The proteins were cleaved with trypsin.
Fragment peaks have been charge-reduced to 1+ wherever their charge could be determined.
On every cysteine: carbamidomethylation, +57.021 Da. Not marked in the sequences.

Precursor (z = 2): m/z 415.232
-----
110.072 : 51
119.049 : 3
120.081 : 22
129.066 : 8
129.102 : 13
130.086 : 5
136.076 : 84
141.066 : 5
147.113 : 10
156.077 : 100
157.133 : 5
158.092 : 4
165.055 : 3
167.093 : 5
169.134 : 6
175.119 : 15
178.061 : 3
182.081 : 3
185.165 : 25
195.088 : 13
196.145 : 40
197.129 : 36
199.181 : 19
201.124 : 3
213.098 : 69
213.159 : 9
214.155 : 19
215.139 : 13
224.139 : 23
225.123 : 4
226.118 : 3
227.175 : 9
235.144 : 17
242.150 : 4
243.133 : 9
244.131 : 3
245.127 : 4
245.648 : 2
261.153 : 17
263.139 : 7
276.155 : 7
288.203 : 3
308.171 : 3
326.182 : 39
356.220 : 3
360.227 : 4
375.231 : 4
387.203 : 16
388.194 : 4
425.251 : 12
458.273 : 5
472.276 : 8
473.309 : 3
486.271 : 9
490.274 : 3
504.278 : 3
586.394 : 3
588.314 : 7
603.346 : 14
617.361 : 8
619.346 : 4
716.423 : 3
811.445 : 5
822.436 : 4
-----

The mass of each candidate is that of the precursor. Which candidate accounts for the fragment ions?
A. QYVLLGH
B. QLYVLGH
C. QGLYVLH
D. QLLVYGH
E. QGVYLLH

B fits best. Tally of matched b and y ions: 5 for A, 8 for B, 1 for C, 5 for D and 1 for E.

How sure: very strong, 98%
Peaks accounted for:
110.072	imm(H)
136.076	imm(Y)
156.077	y1
185.165	int. VL-CO
195.088	y2-H2O
213.098	y2
213.159	int. VL
214.155	a2
224.139	b2-H2O
225.123	b2-NH3
235.144	int. YV-CO
242.150	b2
263.139	int. YV
308.171	y3-H2O
326.182	y3
387.203	b3-H2O
425.251	y4
486.271	b4-H2O
504.278	b4
588.314	y5
617.361	b5